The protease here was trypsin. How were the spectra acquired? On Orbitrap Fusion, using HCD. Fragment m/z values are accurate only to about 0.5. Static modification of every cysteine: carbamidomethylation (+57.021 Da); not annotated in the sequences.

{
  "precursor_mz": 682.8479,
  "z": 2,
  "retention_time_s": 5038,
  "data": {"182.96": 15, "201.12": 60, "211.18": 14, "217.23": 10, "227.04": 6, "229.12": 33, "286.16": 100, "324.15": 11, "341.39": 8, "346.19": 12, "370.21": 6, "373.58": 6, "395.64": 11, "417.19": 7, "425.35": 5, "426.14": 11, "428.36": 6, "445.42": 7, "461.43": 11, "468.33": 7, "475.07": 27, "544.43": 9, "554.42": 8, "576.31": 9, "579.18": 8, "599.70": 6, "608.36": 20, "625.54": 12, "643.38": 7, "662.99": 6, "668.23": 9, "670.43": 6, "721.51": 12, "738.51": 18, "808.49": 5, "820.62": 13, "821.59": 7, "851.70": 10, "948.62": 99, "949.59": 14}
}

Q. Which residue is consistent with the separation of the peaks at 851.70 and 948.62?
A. The separation is 96.92, consistent with proline (P) at residue mass 97.05.

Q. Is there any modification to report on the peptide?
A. Negative.

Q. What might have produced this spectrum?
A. DIGMPLIAEYSR (confident)

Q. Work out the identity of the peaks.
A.
- 201.12: a2
- 211.18: b2-18
- 229.12: b2
- 286.16: b3
- 417.19: b4
- 425.35: y3
- 475.07: y8^2
- 554.42: y4
- 608.36: y5-17
- 625.54: y5 or y11^2
- 721.51: y6-17
- 738.51: y6
- 851.70: y7
- 948.62: y8
- 949.59: y8+i

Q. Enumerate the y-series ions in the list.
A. y3, y4, y6, y7 and y8.

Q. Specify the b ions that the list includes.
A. b2, b3 and b4.

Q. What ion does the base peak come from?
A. The ion b3 accounts for m/z 286.16: the first 3 residues (DIG), charge 1+.